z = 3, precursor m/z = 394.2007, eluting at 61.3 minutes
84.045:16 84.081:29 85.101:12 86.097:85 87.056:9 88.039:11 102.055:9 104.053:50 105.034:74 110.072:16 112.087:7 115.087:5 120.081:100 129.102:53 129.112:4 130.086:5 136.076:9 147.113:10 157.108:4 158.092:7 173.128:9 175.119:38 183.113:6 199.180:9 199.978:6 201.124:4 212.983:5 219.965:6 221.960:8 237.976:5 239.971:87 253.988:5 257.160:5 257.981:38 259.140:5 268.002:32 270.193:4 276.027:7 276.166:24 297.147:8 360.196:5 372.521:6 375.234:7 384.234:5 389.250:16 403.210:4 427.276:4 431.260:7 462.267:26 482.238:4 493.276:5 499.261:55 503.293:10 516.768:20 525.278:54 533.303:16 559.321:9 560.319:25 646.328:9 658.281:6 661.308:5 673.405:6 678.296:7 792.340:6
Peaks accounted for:
84.045  imm(E-H2O)
86.097  imm(L/I)
87.056  imm(N)
102.055  imm(E)
104.053  imm(M)
112.087  imm(R-NH3)
120.081  imm(F)
129.112  imm(R)
157.108  y1-H2O
158.092  y1-NH3
175.119  y1
259.140  y2-NH3
276.166  y2
389.250  y3
503.293  y4
516.768  y9-NH3(2+)
525.278  y9(2+)
560.319  y5
678.296  b6
792.340  b7
Candidate sequences:
  MGREFGNLTR, confident, 99%
Precursor mass error: -1.4 ppm
Matched intensity: 43%
Taxon: Homo sapiens
Order not shown by the fragments: G2-F5
Further peaks fit a co-eluting peptide: RLNDFASTVR [z=3] - b2 270.193, y3 375.234, b3 384.234, y4 462.267, b4 499.261, y5 533.303, b5 646.328

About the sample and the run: Organisms in this study: Homo sapiens and Mus musculus. Peptides were generated by digestion with trypsin. Data were collected on Q Exactive.